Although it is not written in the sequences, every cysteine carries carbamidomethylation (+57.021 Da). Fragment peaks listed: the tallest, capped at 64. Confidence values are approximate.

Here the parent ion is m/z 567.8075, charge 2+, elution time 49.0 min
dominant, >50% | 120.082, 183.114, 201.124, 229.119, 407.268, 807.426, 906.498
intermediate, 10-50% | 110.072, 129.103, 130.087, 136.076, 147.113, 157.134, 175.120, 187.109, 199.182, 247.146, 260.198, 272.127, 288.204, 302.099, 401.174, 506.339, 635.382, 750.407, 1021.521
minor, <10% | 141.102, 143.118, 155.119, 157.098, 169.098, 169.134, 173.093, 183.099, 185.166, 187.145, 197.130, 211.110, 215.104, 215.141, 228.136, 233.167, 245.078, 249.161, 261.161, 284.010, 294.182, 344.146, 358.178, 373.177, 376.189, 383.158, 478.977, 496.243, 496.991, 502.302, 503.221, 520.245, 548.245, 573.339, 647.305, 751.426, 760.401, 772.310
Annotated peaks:
y1 +K 147.113
y2 +I 260.198
y3 +F 407.268
y4 +V 506.339
y5 +E 635.382
y6 +D 750.407
y7 +G 807.426
y8 +V 906.498
y9 +D 1021.521
b2 +LD 229.119
y1-H2O 129.103
y1-NH3 130.087
b2-H2O 211.110
a2 201.124
int. VG 157.098
int. DV-CO 187.109
int. DV 215.104
int. FI-CO 233.167
int. DE 245.078
int. VF 247.146
int. FI 261.161
int. DVG 272.127
int. GDE 302.099
int. DEV 344.146
int. EVF-H2O 358.178
int. EVF 376.189
imm F 120.082
Best match: LDVGDEVFIK
ID confidence: 99%
Also possible: none in contention
Calculated mass: 1133.5968 Da
Precursor mass error: +3.2 ppm
Matched intensity: 63%
Taxon: Homo sapiens
Observed mass: 1133.600 Da
Order not shown by the fragments: none

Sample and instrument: The origin of the sample is Homo sapiens. Fragmentation = HCD.